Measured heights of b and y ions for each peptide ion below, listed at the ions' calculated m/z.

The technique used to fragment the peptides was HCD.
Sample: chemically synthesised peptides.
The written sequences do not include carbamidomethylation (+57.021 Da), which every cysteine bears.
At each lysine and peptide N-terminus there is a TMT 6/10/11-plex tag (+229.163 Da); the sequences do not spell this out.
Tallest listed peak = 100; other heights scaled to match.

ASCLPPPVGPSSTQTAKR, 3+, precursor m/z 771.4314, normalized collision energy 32
175.1190   16 y1
301.2073   11 b1
302.2106   3 y3^2
352.7345   2 y4^2
388.2393   6 b2
510.8036   2 y7^2
548.2700   46 b3
602.8460   18 y9^2
631.3568   33 y10^2
661.3541   100 b4
729.4173   21 y12^2
758.4068   11 b5
777.9437   45 y13^2
826.4701   99 y14^2
883.0121   6 y15^2
933.5679   4 y6
1006.5435   7 y17^2
1020.5999   4 y7
1051.5808   9 b8
1069.5876   9 b17^2
1108.6022   8 b9
1204.6847   13 y9
1261.7062   20 y10
1360.7745   5 y11
1457.8274   15 y12
1554.8801   12 y13
1651.9329   6 y14

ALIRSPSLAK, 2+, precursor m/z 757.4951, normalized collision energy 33
301.2073   35 b1
376.2757   100 y1
414.2914   39 b2
447.3128   43 y2
494.3111   18 y7^2
527.3754   26 b3
534.3423   11 b8^2
550.8531   16 y8^2
560.3969   11 y3
569.8609   20 b9^2
607.3951   18 y9^2
683.4766   62 b4
744.4817   82 y5
770.5086   35 b5
831.5137   80 y6
987.6149   14 y7
1067.6775   14 b8
1138.7146   30 b9
1213.7830   10 y9

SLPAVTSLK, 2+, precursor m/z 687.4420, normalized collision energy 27
317.2022   33 b1
376.2757   23 y1
430.2863   100 b2
472.8026   5 y7^2
489.3598   7 y2
527.3391   2 b3
529.3445   4 y8^2
576.3918   10 y3
598.3762   8 b4
677.4395   20 y4
697.4446   12 b5
776.5079   5 y5
798.4922   4 b6
847.5450   3 y6
885.5243   2 b7
944.5978   45 y7
998.6083   3 b8
1057.6819   4 y8

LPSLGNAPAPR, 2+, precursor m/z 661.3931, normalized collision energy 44
175.1190   20 y1
256.1530   9 y5^2
272.1717   31 y2
343.2088   4 y3
343.2543   100 b1
440.2616   41 y4
511.2987   17 y5
527.3391   15 b3
625.3416   5 y6
640.4232   8 b4
682.3631   15 y7
697.4446   13 b5
795.4471   8 y8
811.4875   19 b6
979.5320   81 y10
1050.6145   1 b9

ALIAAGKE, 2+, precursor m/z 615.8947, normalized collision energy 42
301.2073   88 b1
414.2914   100 b2
505.3183   10 y2
527.3754   57 b3
542.3682   6 b7^2
562.3398   30 y3
598.4125   46 b4
633.3769   36 y4
669.4497   17 b5
704.4140   46 y5
726.4711   7 b6
817.4981   21 y6
930.5822   16 y7

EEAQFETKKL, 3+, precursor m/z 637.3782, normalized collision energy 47
359.2128   73 b1
423.8125   3 y3^2
474.3363   13 y4^2
488.2554   100 b2
489.3598   39 y2
538.8576   6 y5^2
559.2925   56 b3
612.3918   7 y6^2
676.4211   4 y7^2
687.3511   72 b4
711.3875   4 b8^2
834.4195   24 b5
947.6653   8 y4
963.4621   29 b6
1064.5098   8 b7
1076.7080   4 y5
1223.7764   5 y6

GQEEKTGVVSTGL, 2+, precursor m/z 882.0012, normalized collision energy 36
132.1019   2 y1
189.1234   7 y2
287.1917   9 b1
290.1711   4 y3
377.2031   2 y4
415.2502   9 b2
544.2928   15 b3
566.3242   12 b6^2
594.8349   64 b7^2
644.3691   100 b8^2
673.3354   14 b4
693.9033   62 b9^2
737.4193   32 b10^2
787.9431   9 b11^2
816.4539   10 b12^2
1030.5934   5 b5
1090.6670   4 y9
1188.6625   4 b7
1219.7096   2 y10
1287.7308   4 b8
1348.7521   1 y11
1386.7993   2 b9

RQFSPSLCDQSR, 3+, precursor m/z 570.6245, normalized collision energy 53
175.1190   100 y1
193.6393   37 b1^2
257.6686   21 b2^2
262.1510   23 y2
331.2028   9 b3^2
374.7188   21 b4^2
386.2713   64 b1
390.2096   83 y3
423.2452   6 b5^2
466.7612   21 b6^2
505.2365   14 y4
514.3299   6 b2
523.3032   2 b7^2
661.3983   6 b3
665.2672   16 y5
748.4304   6 b4
778.3512   6 y6
865.3832   9 y7
932.5151   3 b6
962.4360   4 y8

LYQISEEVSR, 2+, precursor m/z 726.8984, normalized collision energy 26
175.1190   54 y1
262.1510   9 y2
343.2543   100 b1
361.2194   55 y3
490.2620   52 y4
506.3176   38 b2
619.3046   6 y5
634.3762   47 b3
706.3366   37 y6
747.4603   53 b4
819.4207   31 y7
834.4922   20 b5
947.4792   37 y8
963.5349   44 b6
1092.5775   70 b7
1110.5426   100 y9
1191.6459   26 b8
1278.6779   23 b9

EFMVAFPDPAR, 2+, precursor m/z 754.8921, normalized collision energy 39
175.1190   29 y1
246.1561   1 y2
343.2088   100 y3
359.2128   15 b1
506.2812   14 b2
555.2885   2 y5
637.3217   22 b3
702.3569   1 y6
736.3901   16 b4
773.3940   2 y7
807.4272   18 b5
872.4625   1 y8
954.4957   5 b6
1003.5030   1 y9
1150.5714   2 y10
1166.5753   4 b8